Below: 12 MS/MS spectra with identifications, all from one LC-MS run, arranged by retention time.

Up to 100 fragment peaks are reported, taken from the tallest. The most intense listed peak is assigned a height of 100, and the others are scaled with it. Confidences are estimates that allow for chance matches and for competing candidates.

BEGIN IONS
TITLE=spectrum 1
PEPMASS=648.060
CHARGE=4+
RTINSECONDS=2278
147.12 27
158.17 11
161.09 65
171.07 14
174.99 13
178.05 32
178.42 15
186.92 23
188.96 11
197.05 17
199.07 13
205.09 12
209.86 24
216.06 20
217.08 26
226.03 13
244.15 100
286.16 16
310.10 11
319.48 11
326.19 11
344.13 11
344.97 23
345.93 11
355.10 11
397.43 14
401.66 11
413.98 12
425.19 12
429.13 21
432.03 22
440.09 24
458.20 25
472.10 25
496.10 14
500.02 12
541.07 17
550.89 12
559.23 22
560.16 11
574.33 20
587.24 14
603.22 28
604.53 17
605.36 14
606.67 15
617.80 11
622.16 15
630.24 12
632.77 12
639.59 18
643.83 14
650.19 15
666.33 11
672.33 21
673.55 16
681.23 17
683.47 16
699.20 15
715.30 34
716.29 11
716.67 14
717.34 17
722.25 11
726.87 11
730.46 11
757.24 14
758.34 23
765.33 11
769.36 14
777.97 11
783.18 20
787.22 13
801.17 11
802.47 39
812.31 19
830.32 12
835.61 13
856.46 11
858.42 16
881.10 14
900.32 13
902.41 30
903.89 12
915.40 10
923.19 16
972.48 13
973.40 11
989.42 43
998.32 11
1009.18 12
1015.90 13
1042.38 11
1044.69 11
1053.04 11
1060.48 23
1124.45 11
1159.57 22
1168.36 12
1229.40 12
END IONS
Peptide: TSQLTDHSEETNSDELSKELTPK
Estimated confidence: 99%
Modifications: none | Bond coverage: 14 of 22 | Residues the ladder does not order: T1-S2, Q3-D6, S8-T11, N12-S13
Assigned peaks:
* 147.12 = y1
* 161.09 = a2
* 188.96 = b2
* 244.15 = y2
* 344.97 = y3
* 458.20 = y4
* 587.24 = y5
* 715.30 = y6
* 716.29 = y6 M+1
* 783.18 = b7
* 802.47 = y7
* 903.89 = y16^2
* 915.40 = y8
* 972.48 = y17^2
* 1044.69 = y9
* 1159.57 = y10
* 1229.40 = b11

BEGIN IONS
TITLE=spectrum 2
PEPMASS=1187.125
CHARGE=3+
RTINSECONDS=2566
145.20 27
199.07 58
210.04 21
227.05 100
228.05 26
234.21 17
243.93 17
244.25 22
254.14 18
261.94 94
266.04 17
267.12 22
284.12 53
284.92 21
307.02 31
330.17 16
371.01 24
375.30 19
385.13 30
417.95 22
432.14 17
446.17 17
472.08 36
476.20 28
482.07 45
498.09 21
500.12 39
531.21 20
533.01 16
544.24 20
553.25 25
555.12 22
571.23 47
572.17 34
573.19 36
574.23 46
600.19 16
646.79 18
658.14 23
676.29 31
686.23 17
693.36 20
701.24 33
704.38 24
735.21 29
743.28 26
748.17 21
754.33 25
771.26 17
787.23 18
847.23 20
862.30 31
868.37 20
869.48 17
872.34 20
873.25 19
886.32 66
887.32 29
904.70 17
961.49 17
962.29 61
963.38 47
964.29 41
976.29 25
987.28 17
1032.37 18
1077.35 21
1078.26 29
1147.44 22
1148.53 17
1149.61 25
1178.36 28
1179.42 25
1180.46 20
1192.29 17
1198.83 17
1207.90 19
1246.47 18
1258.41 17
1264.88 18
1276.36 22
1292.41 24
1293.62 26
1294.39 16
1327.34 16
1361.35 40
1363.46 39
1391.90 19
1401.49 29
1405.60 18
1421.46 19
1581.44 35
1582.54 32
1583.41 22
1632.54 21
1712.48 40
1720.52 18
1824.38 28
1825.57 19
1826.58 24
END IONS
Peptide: TC[+57.0215]PEGSEASLDTC[+57.0215]VDINEC[+57.0215]ENTDTC[+57.0215]QHEC[+57.0215]K
Estimated confidence: 90%
Modifications: carbamidomethylation on C2, carbamidomethylation on C13, carbamidomethylation on C19, carbamidomethylation on C25 and carbamidomethylation on C29 | Bond coverage: 14 of 29 | Residues the ladder does not order: T1-C2, P3-L10, C13-I16, N17-E18, T24-C25, H27-E28, C29-K30
Assigned peaks:
* 243.93 = b2-H2O
* 261.94 = b2
* 307.02 = y2
* 482.07 = y7^2
* 555.12 = y4-H2O
* 573.19 = y4
* 574.23 = b11^2
* 646.79 = y10^2 or y15^3
* 701.24 = y5
* 771.26 = y18^3
* 868.37 = b16^2
* 962.29 = y7
* 963.38 = y7 M+1
* 1032.37 = b10
* 1077.35 = y8
* 1147.44 = b11 or y18-H2O^2
* 1178.36 = y9
* 1179.42 = y9 M+1
* 1264.88 = y20^2
* 1292.41 = y10
* 1421.46 = y11
* 1581.44 = y12
* 1582.54 = y12 M+1

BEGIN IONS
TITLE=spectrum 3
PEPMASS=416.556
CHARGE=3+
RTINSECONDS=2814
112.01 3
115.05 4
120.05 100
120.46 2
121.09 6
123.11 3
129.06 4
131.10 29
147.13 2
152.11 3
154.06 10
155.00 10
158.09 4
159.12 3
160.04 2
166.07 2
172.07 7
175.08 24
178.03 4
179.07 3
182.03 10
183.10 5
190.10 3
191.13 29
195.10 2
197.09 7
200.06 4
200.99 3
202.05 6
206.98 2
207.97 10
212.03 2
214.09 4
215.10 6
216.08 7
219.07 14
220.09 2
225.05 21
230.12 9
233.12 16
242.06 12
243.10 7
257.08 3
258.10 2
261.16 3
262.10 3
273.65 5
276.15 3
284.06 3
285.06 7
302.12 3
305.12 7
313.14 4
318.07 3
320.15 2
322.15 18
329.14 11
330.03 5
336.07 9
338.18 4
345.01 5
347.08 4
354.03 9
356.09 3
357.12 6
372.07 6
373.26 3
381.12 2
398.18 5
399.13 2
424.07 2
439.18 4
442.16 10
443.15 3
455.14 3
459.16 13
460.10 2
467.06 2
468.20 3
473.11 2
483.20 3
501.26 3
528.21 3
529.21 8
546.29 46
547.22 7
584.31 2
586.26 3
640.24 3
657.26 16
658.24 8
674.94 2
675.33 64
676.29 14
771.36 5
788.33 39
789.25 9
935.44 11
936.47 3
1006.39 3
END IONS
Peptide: LQAFIESHFR
Estimated confidence: 99%
Modifications: none | Bond coverage: 8 of 9 | Residues the ladder does not order: L1-Q2
Assigned peaks:
* 120.05 = F immonium
* 158.09 = y1-NH3
* 175.08 = y1
* 214.09 = a2
* 225.05 = b2-NH3
* 230.12 = y3^2
* 242.06 = b2
* 313.14 = b3
* 322.15 = y2
* 329.14 = y5-H2O^2
* 442.16 = y3-NH3 or b4-H2O
* 459.16 = y3
* 460.10 = y3 M+1
* 468.20 = y7^2
* 546.29 = y4
* 547.22 = y4 M+1
* 657.26 = y5-H2O
* 658.24 = y5-H2O M+1
* 675.33 = y5
* 676.29 = y5 M+1
* 788.33 = y6
* 789.25 = y6 M+1
* 935.44 = y7
* 936.47 = y7 M+1
* 1006.39 = y8

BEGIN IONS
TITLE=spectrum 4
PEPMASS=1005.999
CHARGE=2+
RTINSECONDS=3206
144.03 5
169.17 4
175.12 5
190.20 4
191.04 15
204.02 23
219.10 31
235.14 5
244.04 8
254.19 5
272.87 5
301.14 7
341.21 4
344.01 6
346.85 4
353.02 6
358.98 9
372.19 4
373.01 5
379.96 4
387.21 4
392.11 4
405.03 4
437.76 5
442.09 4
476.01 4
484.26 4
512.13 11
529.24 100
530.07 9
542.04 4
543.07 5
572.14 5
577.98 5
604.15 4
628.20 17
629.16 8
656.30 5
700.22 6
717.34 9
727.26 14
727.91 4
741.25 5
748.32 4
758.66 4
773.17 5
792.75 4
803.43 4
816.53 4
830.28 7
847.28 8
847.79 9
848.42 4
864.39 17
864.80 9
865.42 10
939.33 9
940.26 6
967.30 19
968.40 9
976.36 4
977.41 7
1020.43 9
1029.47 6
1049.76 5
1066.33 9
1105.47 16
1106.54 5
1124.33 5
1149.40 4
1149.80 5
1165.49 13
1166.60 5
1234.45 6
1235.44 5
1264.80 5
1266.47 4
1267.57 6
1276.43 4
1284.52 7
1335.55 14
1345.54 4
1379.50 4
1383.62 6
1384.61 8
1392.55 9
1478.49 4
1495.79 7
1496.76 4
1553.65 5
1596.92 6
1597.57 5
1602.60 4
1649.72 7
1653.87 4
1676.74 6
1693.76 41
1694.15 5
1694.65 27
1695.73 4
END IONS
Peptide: AFVPTC[+57.0215]TEQIHVVPPC[+57.0215]R
Estimated confidence: 99%
Modifications: carbamidomethylation on C6 and carbamidomethylation on C16 | Bond coverage: 12 of 16 | Residues the ladder does not order: A1-F2, P4-T5, P14-C16
Assigned peaks:
* 175.12 = y1
* 191.04 = a2
* 219.10 = b2
* 387.21 = a4
* 512.13 = y4-NH3
* 529.24 = y4
* 530.07 = y4 M+1
* 628.20 = y5
* 629.16 = y5 M+1
* 727.26 = y6
* 748.32 = y12^2
* 847.79 = y14^2
* 864.39 = y7
* 977.41 = y8
* 1105.47 = y9
* 1106.54 = y9 M+1
* 1234.45 = y10
* 1235.44 = y10 M+1
* 1266.47 = b11-H2O
* 1267.57 = b11-NH3
* 1284.52 = b11
* 1335.55 = y11
* 1383.62 = b12
* 1495.79 = y12
* 1496.76 = y12 M+1
* 1693.76 = y14

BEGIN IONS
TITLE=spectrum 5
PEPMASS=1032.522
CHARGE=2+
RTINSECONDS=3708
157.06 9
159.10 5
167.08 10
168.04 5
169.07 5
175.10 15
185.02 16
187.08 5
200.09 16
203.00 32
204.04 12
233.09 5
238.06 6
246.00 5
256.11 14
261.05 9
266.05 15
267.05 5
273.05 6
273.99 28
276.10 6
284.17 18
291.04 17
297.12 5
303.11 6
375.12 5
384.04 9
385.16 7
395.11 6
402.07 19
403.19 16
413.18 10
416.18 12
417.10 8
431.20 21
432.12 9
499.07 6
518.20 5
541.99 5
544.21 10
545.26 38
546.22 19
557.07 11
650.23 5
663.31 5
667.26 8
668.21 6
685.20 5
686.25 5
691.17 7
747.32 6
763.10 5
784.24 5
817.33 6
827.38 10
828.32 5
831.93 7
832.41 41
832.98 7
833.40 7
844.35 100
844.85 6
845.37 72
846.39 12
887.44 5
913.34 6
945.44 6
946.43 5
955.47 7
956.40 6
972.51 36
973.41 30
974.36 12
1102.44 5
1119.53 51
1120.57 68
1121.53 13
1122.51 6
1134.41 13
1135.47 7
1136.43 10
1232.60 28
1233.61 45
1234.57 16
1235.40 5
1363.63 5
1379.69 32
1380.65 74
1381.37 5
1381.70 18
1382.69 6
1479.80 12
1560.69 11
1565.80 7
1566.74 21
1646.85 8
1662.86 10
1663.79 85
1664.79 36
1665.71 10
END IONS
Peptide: SDAQPSVFLFKPSDEQLR
Estimated confidence: 99%
Modifications: none | Bond coverage: 13 of 17 | Residues the ladder does not order: S1-D2, S6-V7, S13-D14, Q16-L17
Assigned peaks:
* 157.06 = y1-H2O
* 175.10 = y1
* 185.02 = b2-H2O
* 203.00 = b2
* 246.00 = a3
* 256.11 = b3-H2O
* 273.99 = b3
* 384.04 = b4-H2O
* 402.07 = b4
* 416.18 = y3
* 499.07 = b5
* 545.26 = y4
* 667.26 = b7-H2O
* 685.20 = b7
* 747.32 = y6
* 827.38 = y7-NH3
* 828.32 = y7-NH3 M+1
* 831.93 = y14^2
* 832.41 = b8
* 844.35 = y7
* 945.44 = b9
* 946.43 = b9 M+1
* 955.47 = y8-NH3
* 972.51 = y8
* 1102.44 = y9-NH3
* 1119.53 = y9
* 1232.60 = y10
* 1379.69 = y11
* 1565.80 = y13
* 1662.86 = y14

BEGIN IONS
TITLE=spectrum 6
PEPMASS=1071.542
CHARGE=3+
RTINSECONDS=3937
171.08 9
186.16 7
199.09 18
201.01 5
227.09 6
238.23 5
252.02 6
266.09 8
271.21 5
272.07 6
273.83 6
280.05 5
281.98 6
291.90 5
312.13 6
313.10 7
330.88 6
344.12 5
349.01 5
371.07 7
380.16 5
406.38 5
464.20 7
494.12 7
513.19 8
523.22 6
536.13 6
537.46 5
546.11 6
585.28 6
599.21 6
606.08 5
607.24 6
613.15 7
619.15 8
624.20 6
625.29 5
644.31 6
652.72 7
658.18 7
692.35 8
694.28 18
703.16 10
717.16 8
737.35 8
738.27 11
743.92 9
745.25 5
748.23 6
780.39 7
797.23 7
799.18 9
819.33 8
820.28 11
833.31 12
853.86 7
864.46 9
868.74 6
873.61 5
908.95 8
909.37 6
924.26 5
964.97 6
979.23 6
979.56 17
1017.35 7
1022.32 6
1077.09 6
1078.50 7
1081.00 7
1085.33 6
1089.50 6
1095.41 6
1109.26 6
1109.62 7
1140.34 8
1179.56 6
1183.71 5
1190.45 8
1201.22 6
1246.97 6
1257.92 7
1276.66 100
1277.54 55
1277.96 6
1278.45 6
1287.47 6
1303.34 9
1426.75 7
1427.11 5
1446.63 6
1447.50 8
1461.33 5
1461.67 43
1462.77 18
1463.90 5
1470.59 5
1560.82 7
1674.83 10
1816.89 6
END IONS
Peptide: TPYSDGVLYGSPTAENVGKPTVIEITAYNR
Estimated confidence: 99%
Modifications: none | Bond coverage: 12 of 29 | Residues the ladder does not order: T1-P2, Y3-L8, Y9-P12, T13-E15, G18-K19, V22-E24, A27-R30
Assigned peaks:
* 171.08 = a2
* 199.09 = b2
* 272.07 = y2-NH3
* 344.12 = b3-H2O
* 523.22 = y4
* 536.13 = a5
* 607.24 = y5-NH3
* 619.15 = b12^2
* 624.20 = y5
* 703.16 = y12^2 or b7-NH3
* 737.35 = y6
* 833.31 = b8
* 979.56 = y8 or y18-H2O^2
* 1017.35 = b20^2
* 1078.50 = y9
* 1179.56 = y10
* 1190.45 = y22^2
* 1276.66 = y11
* 1277.54 = y11 M+1
* 1461.67 = y13
* 1560.82 = y14
* 1674.83 = y15

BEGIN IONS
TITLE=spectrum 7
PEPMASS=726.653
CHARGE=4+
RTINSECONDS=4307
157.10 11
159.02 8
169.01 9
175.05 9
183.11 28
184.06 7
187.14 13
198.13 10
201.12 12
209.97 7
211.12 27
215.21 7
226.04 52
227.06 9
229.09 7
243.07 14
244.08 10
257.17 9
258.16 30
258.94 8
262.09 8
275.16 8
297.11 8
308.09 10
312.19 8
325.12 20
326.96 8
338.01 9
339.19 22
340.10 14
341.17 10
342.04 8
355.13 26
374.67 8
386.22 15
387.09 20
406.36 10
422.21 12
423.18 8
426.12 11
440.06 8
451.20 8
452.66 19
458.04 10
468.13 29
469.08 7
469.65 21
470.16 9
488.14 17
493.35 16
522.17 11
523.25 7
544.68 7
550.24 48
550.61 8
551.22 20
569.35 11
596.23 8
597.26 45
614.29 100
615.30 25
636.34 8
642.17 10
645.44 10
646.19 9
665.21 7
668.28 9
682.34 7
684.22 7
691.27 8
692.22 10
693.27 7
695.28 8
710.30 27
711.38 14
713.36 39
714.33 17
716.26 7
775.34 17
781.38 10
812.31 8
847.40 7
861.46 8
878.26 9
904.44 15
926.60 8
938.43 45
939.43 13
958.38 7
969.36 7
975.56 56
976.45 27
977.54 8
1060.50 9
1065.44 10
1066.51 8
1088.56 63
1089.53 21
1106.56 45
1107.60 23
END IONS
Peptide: KGGPPLPQEAIPLQEELPAPQVPIEQK
Estimated confidence: 99%
Modifications: none | Bond coverage: 11 of 26 | Residues the ladder does not order: K1-G3, P4-L6, P7-Q8, P12-L17, P18-A19, P20-Q21, P23-E25, Q26-K27
Assigned peaks:
* 169.01 = b2-NH3
* 226.04 = b3-NH3
* 243.07 = b3
* 275.16 = y2
* 312.19 = a4
* 387.09 = y3-NH3
* 452.66 = b9^2
* 550.24 = b6
* 597.26 = y5-NH3
* 614.29 = y5
* 615.30 = y5 M+1
* 695.28 = y6-H2O
* 713.36 = y6
* 714.33 = y6 M+1
* 775.34 = b8
* 904.44 = b9
* 938.43 = y8
* 939.43 = y8 M+1
* 958.38 = b10-NH3
* 975.56 = b10
* 976.45 = b10 M+1
* 1088.56 = b11
* 1106.56 = y10
* 1107.60 = y10 M+1

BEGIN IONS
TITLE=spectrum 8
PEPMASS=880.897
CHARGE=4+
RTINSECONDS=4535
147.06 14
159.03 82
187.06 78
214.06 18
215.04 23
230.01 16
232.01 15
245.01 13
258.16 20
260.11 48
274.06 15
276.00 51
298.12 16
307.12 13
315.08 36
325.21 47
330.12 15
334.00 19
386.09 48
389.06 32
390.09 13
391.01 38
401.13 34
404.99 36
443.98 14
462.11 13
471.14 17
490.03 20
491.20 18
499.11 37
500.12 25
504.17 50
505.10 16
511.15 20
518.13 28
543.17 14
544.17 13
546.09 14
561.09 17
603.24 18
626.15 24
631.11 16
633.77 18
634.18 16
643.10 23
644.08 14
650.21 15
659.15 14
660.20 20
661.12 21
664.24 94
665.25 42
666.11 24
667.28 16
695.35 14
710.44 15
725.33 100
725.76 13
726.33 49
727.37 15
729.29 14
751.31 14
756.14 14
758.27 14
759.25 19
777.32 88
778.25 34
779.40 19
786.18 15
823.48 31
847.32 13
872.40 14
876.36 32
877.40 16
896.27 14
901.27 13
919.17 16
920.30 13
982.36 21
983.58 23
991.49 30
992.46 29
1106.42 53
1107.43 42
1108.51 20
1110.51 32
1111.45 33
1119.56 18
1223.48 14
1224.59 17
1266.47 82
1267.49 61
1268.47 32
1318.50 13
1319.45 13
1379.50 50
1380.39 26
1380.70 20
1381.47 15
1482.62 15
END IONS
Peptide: DVWKPVPC[+57.0215]QIC[+57.0215]VC[+57.0215]DNGNVLC[+57.0215]DDVIC[+57.0215]DELK
Estimated confidence: 99%
Modifications: carbamidomethylation on C8, carbamidomethylation on C11, carbamidomethylation on C13, carbamidomethylation on C20 and carbamidomethylation on C25 | Bond coverage: 18 of 28 | Residues the ladder does not order: D1-V2, K4-V6, P7-C8, C11-V12, C13-V18
Assigned peaks:
* 147.06 = y1
* 159.03 = W immonium
* 187.06 = a2
* 215.04 = b2
* 260.11 = y2
* 389.06 = y3
* 401.13 = b3
* 504.17 = y4
* 505.10 = y4 M+1
* 633.77 = y10^2
* 664.24 = y5
* 665.25 = y5 M+1
* 725.33 = b6
* 759.25 = y6-H2O
* 777.32 = y6
* 778.25 = y6 M+1
* 876.36 = y7
* 877.40 = y7 M+1
* 982.36 = b8
* 991.49 = y8
* 1106.42 = y9
* 1107.43 = y9 M+1
* 1110.51 = b9
* 1223.48 = b10
* 1266.47 = y10
* 1267.49 = y10 M+1
* 1379.50 = y11
* 1380.39 = y11 M+1
* 1482.62 = b12

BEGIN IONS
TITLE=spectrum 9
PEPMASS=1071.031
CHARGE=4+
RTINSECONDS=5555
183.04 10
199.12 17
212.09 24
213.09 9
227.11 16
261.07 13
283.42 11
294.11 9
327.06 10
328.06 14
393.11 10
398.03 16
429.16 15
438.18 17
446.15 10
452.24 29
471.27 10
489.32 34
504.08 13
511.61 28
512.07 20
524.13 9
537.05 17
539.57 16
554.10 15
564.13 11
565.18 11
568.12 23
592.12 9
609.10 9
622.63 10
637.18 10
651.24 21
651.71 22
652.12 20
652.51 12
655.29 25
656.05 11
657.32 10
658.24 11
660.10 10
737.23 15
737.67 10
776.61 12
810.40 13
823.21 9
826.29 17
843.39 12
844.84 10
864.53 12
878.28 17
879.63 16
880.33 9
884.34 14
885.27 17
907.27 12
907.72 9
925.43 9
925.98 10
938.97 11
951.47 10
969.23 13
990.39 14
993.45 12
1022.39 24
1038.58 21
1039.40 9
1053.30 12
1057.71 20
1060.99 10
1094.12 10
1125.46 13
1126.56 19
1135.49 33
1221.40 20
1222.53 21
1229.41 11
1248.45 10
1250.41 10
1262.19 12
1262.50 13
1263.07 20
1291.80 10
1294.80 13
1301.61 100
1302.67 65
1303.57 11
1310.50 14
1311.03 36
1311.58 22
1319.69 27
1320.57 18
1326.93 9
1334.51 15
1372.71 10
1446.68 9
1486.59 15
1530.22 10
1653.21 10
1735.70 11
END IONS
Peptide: AQGTLTTPNWPESDYPPGISC[+57.0215]SWHIIAPPDQVISLTFGK
Estimated confidence: 90%
Modifications: carbamidomethylation on C21 | Bond coverage: 9 of 38 | Residues the ladder does not order: A1-L5, T6-N9, W10-Y15, P17-I26, P28-Q31, V32-S34, T36-K39
Assigned peaks:
* 183.04 = b2-NH3
* 452.24 = y4
* 471.27 = b5
* 565.18 = y5
* 655.29 = b7-H2O
* 864.53 = y8
* 884.34 = b9
* 1262.19 = y23^2
* 1301.61 = y12
* 1302.67 = y12 M+1
* 1311.03 = y24^2
* 1372.71 = y13

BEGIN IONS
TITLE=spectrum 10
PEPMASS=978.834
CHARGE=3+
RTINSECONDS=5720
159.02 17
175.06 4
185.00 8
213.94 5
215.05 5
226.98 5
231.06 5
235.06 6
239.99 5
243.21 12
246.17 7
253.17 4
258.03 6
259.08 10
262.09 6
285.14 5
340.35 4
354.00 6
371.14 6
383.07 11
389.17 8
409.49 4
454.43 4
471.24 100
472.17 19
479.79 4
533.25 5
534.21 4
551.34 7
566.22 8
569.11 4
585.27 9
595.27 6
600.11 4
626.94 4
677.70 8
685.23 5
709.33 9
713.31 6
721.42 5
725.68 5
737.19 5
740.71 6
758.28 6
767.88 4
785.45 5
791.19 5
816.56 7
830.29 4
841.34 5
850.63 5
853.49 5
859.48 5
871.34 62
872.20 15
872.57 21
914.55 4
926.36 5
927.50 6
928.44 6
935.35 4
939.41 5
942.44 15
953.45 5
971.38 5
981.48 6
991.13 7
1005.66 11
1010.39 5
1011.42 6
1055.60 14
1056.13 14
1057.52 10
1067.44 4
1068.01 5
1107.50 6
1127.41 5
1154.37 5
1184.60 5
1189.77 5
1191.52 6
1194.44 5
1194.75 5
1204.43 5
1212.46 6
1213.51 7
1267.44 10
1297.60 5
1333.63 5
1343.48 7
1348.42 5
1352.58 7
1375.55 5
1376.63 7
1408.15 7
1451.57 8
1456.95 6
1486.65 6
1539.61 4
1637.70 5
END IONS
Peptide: LAWPSLLTADSGYYVLELAPSTDPGAAR
Estimated confidence: 99%
Modifications: none | Bond coverage: 12 of 27 | Residues the ladder does not order: L1-A2, P4-A9, D10-G12, Y13-V15, P20-D23, P24-A26
Assigned peaks:
* 159.02 = W immonium
* 175.06 = y1
* 185.00 = b2
* 246.17 = y2
* 371.14 = b3
* 471.24 = y5
* 472.17 = y5 M+1
* 871.34 = y9
* 872.20 = y9 M+1
* 942.44 = y10
* 953.45 = b9
* 1055.60 = y11
* 1184.60 = y12
* 1212.46 = b12
* 1297.60 = y13
* 1637.70 = b15

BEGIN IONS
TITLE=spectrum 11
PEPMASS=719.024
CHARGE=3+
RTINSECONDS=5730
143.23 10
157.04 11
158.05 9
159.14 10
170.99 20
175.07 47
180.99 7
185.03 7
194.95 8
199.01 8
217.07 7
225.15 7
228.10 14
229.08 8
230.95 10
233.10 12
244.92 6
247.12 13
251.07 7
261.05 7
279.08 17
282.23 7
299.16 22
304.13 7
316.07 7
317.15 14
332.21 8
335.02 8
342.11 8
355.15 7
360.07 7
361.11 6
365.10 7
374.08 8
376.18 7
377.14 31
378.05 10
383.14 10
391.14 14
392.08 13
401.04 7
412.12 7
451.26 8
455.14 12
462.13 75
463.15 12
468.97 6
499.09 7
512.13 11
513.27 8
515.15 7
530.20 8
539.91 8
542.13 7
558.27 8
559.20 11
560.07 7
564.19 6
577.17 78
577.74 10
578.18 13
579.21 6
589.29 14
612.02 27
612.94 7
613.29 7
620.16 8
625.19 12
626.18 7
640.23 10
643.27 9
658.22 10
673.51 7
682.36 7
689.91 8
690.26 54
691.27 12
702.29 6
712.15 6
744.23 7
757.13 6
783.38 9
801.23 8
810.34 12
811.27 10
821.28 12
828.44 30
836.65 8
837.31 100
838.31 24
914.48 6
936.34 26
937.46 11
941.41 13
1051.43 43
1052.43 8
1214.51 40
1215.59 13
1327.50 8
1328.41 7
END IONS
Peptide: AVETELNALYDVFLDASER
Estimated confidence: 99%
Modifications: none | Bond coverage: 15 of 18 | Residues the ladder does not order: A1-V2, E3-T4, N7-A8
Assigned peaks:
* 157.04 = y1-H2O
* 170.99 = b2
* 175.07 = y1
* 304.13 = y2
* 374.08 = y3-NH3
* 383.14 = b4-H2O
* 391.14 = y3
* 401.04 = b4
* 462.13 = y4
* 463.15 = y4 M+1
* 512.13 = b5-H2O
* 530.20 = b5
* 559.20 = y5-H2O
* 577.17 = y5
* 625.19 = b6-H2O
* 643.27 = b6
* 690.26 = y6
* 691.27 = y6 M+1
* 810.34 = b8-H2O
* 828.44 = b8
* 837.31 = y7
* 838.31 = y7 M+1
* 936.34 = y8
* 937.46 = y8 M+1
* 941.41 = b9
* 1051.43 = y9
* 1052.43 = y9 M+1
* 1214.51 = y10
* 1215.59 = y10 M+1
* 1327.50 = y11
* 1328.41 = y11 M+1

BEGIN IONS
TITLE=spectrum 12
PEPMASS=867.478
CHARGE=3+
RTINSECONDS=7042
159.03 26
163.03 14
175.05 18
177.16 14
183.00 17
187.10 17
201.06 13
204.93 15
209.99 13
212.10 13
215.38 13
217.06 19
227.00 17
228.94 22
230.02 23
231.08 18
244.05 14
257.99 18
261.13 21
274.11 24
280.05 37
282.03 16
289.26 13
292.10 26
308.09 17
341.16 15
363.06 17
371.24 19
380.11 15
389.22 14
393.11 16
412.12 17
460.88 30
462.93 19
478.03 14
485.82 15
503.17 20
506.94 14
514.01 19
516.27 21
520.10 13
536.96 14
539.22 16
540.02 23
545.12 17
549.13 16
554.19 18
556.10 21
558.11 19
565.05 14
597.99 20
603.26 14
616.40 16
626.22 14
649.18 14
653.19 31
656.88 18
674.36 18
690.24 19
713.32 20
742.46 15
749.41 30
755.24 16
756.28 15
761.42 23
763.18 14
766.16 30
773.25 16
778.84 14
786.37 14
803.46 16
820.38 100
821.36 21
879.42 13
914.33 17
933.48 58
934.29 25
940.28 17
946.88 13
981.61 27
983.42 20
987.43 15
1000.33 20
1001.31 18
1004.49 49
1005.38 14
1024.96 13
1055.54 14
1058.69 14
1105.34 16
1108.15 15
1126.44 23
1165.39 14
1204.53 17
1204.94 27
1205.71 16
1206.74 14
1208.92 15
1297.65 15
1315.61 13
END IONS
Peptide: NPNNNVIFSPLSVSIALGFLSLGAR
Estimated confidence: 99%
Modifications: none | Bond coverage: 14 of 24 | Residues the ladder does not order: N1-P2, F8-S9, P10-S12, G18-F19, S21-A24
Assigned peaks:
* 175.05 = y1
* 212.10 = b2
* 308.09 = b3-H2O
* 412.12 = a4
* 503.17 = y5
* 554.19 = b5
* 603.26 = y12^2
* 616.40 = y6
* 649.18 = b12^2
* 653.19 = b6
* 742.46 = b14^2
* 766.16 = b7
* 820.38 = y8
* 821.36 = y8 M+1
* 933.48 = y9
* 934.29 = y9 M+1
* 983.42 = b9-NH3
* 987.43 = y10-NH3
* 1000.33 = b9
* 1004.49 = y10
* 1005.38 = y10 M+1
* 1204.53 = y12 or b24-H2O^2
* 1297.65 = b12

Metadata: Protease for the digest: trypsin. Peptides were fragmented with HCD. MS2 resolution: low (0.5 m/z tolerance).